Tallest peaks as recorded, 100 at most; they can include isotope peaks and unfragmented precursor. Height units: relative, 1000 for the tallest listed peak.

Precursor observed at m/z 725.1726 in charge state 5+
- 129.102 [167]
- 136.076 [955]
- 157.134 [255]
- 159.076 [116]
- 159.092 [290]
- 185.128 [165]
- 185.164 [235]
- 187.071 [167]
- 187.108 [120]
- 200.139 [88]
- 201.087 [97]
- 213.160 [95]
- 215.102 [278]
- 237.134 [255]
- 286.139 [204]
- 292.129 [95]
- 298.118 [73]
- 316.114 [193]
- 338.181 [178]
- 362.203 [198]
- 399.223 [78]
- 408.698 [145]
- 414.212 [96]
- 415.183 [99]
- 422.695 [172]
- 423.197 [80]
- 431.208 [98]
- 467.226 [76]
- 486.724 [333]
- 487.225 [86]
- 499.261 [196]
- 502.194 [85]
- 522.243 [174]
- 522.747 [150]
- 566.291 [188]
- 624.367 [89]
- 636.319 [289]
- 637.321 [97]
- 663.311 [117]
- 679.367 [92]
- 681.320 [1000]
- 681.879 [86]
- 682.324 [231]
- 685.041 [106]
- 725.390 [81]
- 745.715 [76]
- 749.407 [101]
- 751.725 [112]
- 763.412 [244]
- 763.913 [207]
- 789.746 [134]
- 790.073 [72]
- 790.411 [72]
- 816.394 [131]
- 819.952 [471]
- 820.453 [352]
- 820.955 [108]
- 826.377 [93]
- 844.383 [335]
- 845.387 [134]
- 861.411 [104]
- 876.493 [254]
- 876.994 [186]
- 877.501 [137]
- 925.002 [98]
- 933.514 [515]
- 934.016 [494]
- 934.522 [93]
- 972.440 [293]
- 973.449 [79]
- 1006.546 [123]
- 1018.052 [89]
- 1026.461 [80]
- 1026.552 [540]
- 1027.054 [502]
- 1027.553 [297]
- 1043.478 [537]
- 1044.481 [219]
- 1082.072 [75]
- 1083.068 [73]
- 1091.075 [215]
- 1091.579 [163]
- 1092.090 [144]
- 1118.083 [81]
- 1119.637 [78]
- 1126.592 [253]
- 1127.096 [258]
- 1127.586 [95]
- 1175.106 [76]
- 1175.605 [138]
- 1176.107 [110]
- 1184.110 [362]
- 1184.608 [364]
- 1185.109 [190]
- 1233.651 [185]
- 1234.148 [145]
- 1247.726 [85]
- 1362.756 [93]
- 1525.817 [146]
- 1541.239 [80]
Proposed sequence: VHTVEDYQAIVDAEWNILYDKLEKIHHSGAK, probability 99%
Calculated monoisotopic mass: 3620.8263 Da
Error: +0.1 ppm
Explained intensity: 94%
Precursor neutral mass: 3620.827 Da
Peaks accounted for: y_1-H2O 129.102, Imm-Y 136.076, AI-CO internal 157.134, DA-CO internal 159.076, Imm-W 159.092, AI internal 185.128, IV-CO internal 185.164, DA internal 187.071, VD-CO internal 187.108, y_2-H2O 200.139, AE internal 201.087, IV internal 213.160, VD internal 215.102, b_2 237.134, VDA internal 286.139, YQ internal 292.129, DAE internal 316.114, b_3 338.181, y_4 362.203, AIVD internal 399.223, WNI internal 414.212, VDAE internal 415.183, b_7(2+) 422.695, b_7(2+) isotope 423.197, HTVE internal 467.226, b_8(2+) 486.724, b_8(2+) isotope 487.225, y_5 499.261, DAEW internal 502.194, b_9(2+) 522.243, b_9(2+) isotope 522.747, b_5 566.291, y_11(2+) 624.367, y_6 636.319, y_6 isotope 637.321, b_6-H2O 663.311, b_6 681.320, y_12(2+) 681.879, b_6 isotope 682.324, y_7 749.407, y_13(2+) 763.412, y_13(2+) isotope 763.913, y_20(3+) 789.746, y_20(3+) isotope 790.073, y_20(3+) 2nd isotope 790.411, a_7 816.394, y_14(2+) 819.952, y_14(2+) isotope 820.453, y_14(2+) 2nd isotope 820.955, b_7-H2O 826.377, b_7 844.383, b_7 isotope 845.387, y_15(2+) 876.493, y_15(2+) isotope 876.994, y_15(2+) 2nd isotope 877.501, y_16-NH3(2+) 925.002, y_16(2+) 933.514, y_16(2+) isotope 934.016, y_16(2+) 2nd isotope 934.522, b_8 972.440, b_8 isotope 973.449, y_9 1006.546, y_17-NH3(2+) 1018.052, b_9-NH3 1026.461, y_17(2+) 1026.552, y_17(2+) isotope 1027.054, y_17(2+) 2nd isotope 1027.553, b_9 1043.478, b_9 isotope 1044.481, y_18-H2O(2+) 1082.072, y_18(2+) 1091.075, y_18(2+) isotope 1091.579, y_18(2+) 2nd isotope 1092.090, y_19-NH3(2+) 1118.083, y_10 1119.637, y_19(2+) 1126.592, y_19(2+) isotope 1127.096, y_20-H2O(2+) 1175.106, y_20-NH3(2+) 1175.605, y_20-NH3(2+) isotope 1176.107, y_20(2+) 1184.110, y_20(2+) isotope 1184.608, y_20(2+) 2nd isotope 1185.109, y_21(2+) 1233.651, y_21(2+) isotope 1234.148, y_11 1247.726, y_12 1362.756, y_13 1525.817

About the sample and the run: The sample is from Homo sapiens. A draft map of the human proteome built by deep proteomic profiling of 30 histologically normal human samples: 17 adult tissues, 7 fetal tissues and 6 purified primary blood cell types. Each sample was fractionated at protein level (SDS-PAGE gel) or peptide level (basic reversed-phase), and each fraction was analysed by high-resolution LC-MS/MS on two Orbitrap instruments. The sample: clinical group: histologically normal; time: fetal; material: ovary; extract: basic reversed-phase peptide fractionation; method: basic reversed-phase fractionation, LTQ Orbitrap Elite; fraction: 01. The peptides result from digestion with trypsin. Fragmentation: HCD.